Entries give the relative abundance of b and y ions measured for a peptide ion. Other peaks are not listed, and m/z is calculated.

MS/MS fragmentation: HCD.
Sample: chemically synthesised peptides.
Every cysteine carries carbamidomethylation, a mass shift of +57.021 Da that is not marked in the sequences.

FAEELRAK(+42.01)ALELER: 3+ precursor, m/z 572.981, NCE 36
	175.12 <17> y1+
	219.11 <13> b2+
	348.16 <3> b3+
	417.25 <9> y3+
	546.29 <6> y4+
	564.33 <5> y9++
	620.87 <36> y10++
	659.37 <6> y5+
	685.39 <32> y11++
	730.41 <10> y6+
	749.91 <100> y12++
	785.43 <89> y13++
	900.51 <5> y7+
	971.55 <12> y8+
	1058.56 <1> b9+

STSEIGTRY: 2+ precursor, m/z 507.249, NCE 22
	182.08 <10> y1+
	189.09 <42> b2+
	276.12 <2> b3+
	305.17 <2> y5++
	338.18 <3> y2+
	405.16 <27> b4+
	413.21 <15> y7++
	416.71 <12> b8++
	439.23 <7> y3+
	463.73 <5> y8++
	496.25 <100> y4+
	518.25 <15> b5+
	575.27 <2> b6+
	609.34 <54> y5+
	738.38 <22> y6+
	825.41 <94> y7+
	832.42 <10> b8+
	926.46 <1> y8+

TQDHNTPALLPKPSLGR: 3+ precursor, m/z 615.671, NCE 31
	175.12 <5> y1+
	230.11 <5> b2+
	265.16 <3> y5++
	329.21 <4> y6++
	345.14 <3> b3+
	349.15 <1> b6++
	377.73 <18> y7++
	397.68 <1> b7++
	432.26 <1> y4+
	433.19 <8> b8++
	434.27 <7> y8++
	482.20 <3> b4+
	489.74 <6> b9++
	529.31 <75> y5+
	574.86 <8> y11++
	596.24 <7> b5+
	625.39 <4> y12++
	657.40 <8> y6+
	658.85 <1> b12++
	682.41 <5> y13++
	697.29 <17> b6+
	750.94 <5> y14++
	754.46 <100> y7+
	808.45 <10> y15++
	865.38 <27> b8+
	867.54 <8> y8+
	978.46 <30> b9+
	1091.55 <14> b10+
	1148.71 <6> y11+

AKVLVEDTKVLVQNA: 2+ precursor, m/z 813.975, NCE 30
	200.14 <100> b2+
	204.10 <26> y2+
	299.21 <62> b3+
	332.16 <31> y3+
	412.29 <52> b4+
	431.22 <8> y4+
	511.36 <42> b5+
	544.31 <12> y5+
	640.40 <8> b6+
	643.38 <8> y6+
	755.43 <22> b7+
	769.45 <25> b14++
	771.47 <14> y7+
	778.46 <12> y14++
	856.48 <17> b8+
	872.52 <18> y8+
	984.57 <16> b9+
	987.55 <13> y9+
	1083.64 <21> b10+
	1116.59 <38> y10+
	1196.72 <21> b11+
	1215.66 <31> y11+
	1295.79 <32> b12+
	1328.74 <22> y12+
	1427.81 <12> y13+

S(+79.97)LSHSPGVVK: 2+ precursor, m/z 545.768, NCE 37
	147.11 <100> y1+
	246.18 <48> y2+
	281.09 <4> b2+
	345.25 <4> y3+
	362.21 <36> y7++
	402.27 <8> y4+
	405.73 <14> y8++
	499.32 <49> y5+
	505.18 <4> b4+
	586.36 <41> y6+
	592.21 <4> b5+
	723.41 <19> y7+
	810.45 <12> y8+
	845.36 <5> b8+

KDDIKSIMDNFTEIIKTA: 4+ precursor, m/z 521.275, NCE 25
	191.10 <9> y2+
	216.64 <4> y4++
	244.13 <3> b2+
	273.19 <20> y5++
	300.67 <2> b5++
	319.20 <36> y3+
	337.71 <2> y6++
	359.16 <11> b3+
	388.23 <22> y7++
	400.73 <3> b7++
	432.28 <71> y4+
	436.55 <2> b11+++
	461.77 <3> y8++
	466.25 <5> b8++
	470.23 <26> b12+++
	472.24 <19> b4+
	523.76 <13> b9++
	545.37 <74> y5+
	575.31 <2> y15+++
	580.78 <88> b10++
	600.34 <3> b5+
	654.32 <93> b11++
	665.02 <3> b17+++
	674.41 <100> y6+
	704.84 <23> b12++
	769.36 <63> b13++
	775.46 <29> y7+
	825.91 <9> b14++
	882.45 <5> b15++

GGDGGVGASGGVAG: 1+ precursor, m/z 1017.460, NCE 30
	287.10 <27> b4+
	344.12 <34> b5+
	443.19 <57> b6+
	447.22 <27> y6+
	571.25 <86> b8+
	575.28 <68> y8+
	658.28 <86> b9+
	715.30 <39> b10+
	772.32 <68> b11+
	788.39 <23> y11+
	871.39 <100> b12+
	942.43 <68> b13+

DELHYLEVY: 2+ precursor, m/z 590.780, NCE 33
	182.08 <97> y1+
	245.08 <4> b2+
	281.15 <22> y2+
	358.16 <1> b3+
	450.71 <2> b7++
	495.22 <58> b4+
	658.28 <61> b5+
	771.37 <46> b6+
	900.41 <100> b7+
	999.48 <15> b8+

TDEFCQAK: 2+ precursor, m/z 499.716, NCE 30
	147.11 <65> y1+
	217.08 <90> b2+
	218.15 <38> y2+
	346.12 <23> b3+
	346.21 <9> y3+
	506.24 <54> y4+
	653.31 <79> y5+
	782.35 <100> y6+
	897.38 <47> y7+

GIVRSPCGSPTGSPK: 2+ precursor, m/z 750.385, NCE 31
	147.11 <12> y1+
	244.17 <100> y2+
	331.20 <11> y3+
	388.22 <7> y4+
	426.28 <13> b4+
	513.31 <7> b5+
	586.32 <14> y6+
	665.33 <7> y13++
	770.40 <7> b7+
	914.45 <28> b9+
	987.46 <10> y10+
	1074.49 <13> y11+
	1112.55 <9> b11+
	1169.57 <13> b12+
	1256.61 <67> b13+

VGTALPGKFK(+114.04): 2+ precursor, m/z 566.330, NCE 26
	258.14 <3> b3+
	261.16 <2> y1+
	329.18 <7> b4+
	345.70 <3> y5++
	402.24 <2> y6++
	408.22 <3> y2+
	442.27 <13> b5+
	593.34 <3> y4+
	690.39 <100> y5+
	803.48 <10> y6+
	874.51 <3> y7+
	1032.58 <1> y9+

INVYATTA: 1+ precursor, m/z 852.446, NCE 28
	191.10 <6> y2+
	228.13 <40> b2+
	292.15 <8> y3+
	327.20 <100> b3+
	490.27 <42> b4+
	526.25 <30> y5+
	561.30 <72> b5+
	625.32 <9> y6+
	662.35 <48> b6+
	763.40 <33> b7+

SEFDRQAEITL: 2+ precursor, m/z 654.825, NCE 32
	217.08 <100> b2+
	318.14 <2> b5++
	364.15 <9> b3+
	415.74 <2> y7++
	479.18 <9> b4+
	830.47 <74> y7+
	945.50 <98> y8+
	1092.57 <60> y9+

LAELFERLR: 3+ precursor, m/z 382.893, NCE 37
	175.12 <100> y1+
	185.13 <22> b2+
	222.66 <45> y3++
	287.18 <7> y4++
	288.20 <36> y2+
	314.17 <16> b3+
	360.71 <26> y5++
	417.25 <88> y6++
	444.30 <9> y3+
	481.77 <45> y7++
	517.29 <74> y8++
	573.35 <9> y4+
	720.42 <15> y5+
	833.50 <6> y6+
	859.47 <1> b7+